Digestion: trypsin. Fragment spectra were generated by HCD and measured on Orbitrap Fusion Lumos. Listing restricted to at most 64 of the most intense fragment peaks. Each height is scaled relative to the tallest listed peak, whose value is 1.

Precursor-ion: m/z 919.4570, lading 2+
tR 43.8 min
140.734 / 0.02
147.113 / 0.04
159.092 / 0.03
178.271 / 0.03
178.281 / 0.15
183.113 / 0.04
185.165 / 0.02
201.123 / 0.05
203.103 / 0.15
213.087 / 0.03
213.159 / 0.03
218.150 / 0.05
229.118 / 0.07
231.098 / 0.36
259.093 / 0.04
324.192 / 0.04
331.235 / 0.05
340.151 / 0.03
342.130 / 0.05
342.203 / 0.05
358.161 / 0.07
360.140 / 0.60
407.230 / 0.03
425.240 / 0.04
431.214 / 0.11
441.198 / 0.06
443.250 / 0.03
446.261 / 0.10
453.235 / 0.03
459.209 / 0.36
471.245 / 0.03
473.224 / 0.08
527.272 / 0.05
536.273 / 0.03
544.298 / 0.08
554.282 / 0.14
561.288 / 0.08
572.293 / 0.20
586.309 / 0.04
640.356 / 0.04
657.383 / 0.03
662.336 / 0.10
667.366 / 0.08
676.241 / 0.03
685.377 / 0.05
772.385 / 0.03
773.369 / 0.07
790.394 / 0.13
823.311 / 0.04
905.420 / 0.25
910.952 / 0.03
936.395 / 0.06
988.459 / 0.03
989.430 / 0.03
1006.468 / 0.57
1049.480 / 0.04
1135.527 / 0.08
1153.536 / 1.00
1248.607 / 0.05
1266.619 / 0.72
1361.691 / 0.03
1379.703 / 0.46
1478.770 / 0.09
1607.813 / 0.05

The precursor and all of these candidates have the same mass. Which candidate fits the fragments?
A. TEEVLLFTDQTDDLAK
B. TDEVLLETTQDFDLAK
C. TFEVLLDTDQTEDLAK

A, peptide TEEVLLFTDQTDDLAK.

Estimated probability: 99%
Labelled peaks:
147.113  y_1
185.165  VL-CO internal
201.123  y_2-NH3
203.103  a_2
213.087  b_2-H2O
213.159  VL internal
218.150  y_2
229.118  EV internal
231.098  b_2
259.093  EE internal
324.192  EVL-H2O internal
331.235  y_3
340.151  EEV-H2O internal
342.130  b_3-H2O
342.203  EVL internal
358.161  EEV internal
360.140  b_3
431.214  a_4
441.198  b_4-H2O
446.261  y_4
459.209  b_4
471.245  EEVL internal
544.298  a_5
554.282  b_5-H2O
561.288  y_5
572.293  b_5
657.383  a_6
662.336  y_6
667.366  b_6-H2O
685.377  b_6
772.385  y_7-H2O
773.369  y_7-NH3
790.394  y_7
905.420  y_8
910.952  precursor-NH3++
988.459  y_9-H2O
1006.468  y_9
1135.527  y_10-H2O
1153.536  y_10
1248.607  y_11-H2O
1266.619  y_11
1361.691  y_12-H2O
1379.703  y_12
1478.770  y_13
1607.813  y_14